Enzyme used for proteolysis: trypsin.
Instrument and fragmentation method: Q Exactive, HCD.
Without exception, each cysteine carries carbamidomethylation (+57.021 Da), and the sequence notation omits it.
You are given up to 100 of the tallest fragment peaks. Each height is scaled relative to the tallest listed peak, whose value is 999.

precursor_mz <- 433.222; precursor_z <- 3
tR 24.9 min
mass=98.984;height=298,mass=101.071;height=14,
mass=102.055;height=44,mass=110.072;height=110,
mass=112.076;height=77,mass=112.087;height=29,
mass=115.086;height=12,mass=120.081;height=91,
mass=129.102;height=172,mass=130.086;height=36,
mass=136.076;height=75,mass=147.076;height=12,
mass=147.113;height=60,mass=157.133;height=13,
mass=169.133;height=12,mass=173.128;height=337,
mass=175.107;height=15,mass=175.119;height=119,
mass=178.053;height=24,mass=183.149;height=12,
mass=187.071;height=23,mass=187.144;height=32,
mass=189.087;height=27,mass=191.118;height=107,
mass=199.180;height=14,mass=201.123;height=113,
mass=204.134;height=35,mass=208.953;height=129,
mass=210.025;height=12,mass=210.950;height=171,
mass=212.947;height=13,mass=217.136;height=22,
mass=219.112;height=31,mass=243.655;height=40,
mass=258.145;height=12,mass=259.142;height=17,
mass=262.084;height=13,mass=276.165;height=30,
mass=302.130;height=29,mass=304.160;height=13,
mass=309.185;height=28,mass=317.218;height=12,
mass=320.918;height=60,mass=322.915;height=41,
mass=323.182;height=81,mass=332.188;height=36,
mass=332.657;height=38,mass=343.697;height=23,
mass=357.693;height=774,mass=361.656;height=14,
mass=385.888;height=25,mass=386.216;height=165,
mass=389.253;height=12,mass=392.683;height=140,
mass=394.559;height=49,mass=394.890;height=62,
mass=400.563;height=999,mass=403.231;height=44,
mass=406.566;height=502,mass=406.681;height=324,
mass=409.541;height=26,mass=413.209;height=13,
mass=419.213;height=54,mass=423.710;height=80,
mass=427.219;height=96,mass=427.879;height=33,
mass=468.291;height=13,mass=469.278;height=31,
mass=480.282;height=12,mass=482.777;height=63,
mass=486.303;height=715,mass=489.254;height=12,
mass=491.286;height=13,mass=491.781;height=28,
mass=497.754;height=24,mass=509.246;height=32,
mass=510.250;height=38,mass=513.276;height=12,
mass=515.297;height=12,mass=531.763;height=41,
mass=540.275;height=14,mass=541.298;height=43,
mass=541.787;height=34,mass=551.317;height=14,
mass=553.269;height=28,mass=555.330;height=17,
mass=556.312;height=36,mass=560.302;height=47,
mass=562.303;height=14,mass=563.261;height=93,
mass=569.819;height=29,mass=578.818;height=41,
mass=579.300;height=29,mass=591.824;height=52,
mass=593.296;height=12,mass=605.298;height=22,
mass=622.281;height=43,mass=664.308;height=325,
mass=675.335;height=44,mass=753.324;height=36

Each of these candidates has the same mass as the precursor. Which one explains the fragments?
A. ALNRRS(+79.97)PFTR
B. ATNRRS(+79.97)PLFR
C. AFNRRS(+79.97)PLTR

Choice C, AFNRRS(+79.97)PLTR.

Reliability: confident, 99%
Peak annotations: {"imm R-NH3": 112.09, "imm F": 120.08, "y_1": 175.12, "a_2": 191.12, "b_2": 219.11, "y_4²⁺": 243.66, "y_2-NH3": 259.14, "y_2": 276.17, "b_5²⁺": 323.18, "b_6-H3PO4²⁺": 357.69, "y_3": 389.25, "precursor-H3PO4³⁺": 400.56, "b_6²⁺": 406.68, "y_9³⁺": 409.54, "precursor-H2O³⁺": 427.22, "y_4-H2O": 468.29, "y_4-NH3": 469.28, "y_4": 486.30, "b_4": 489.25, "y_8-H3PO4²⁺": 491.29, "y_8-NH3²⁺": 531.76, "y_8²⁺": 540.28, "b_9-H2O²⁺": 553.27, "y_5-H3PO4": 555.33, "y_9-NH3²⁺": 605.30}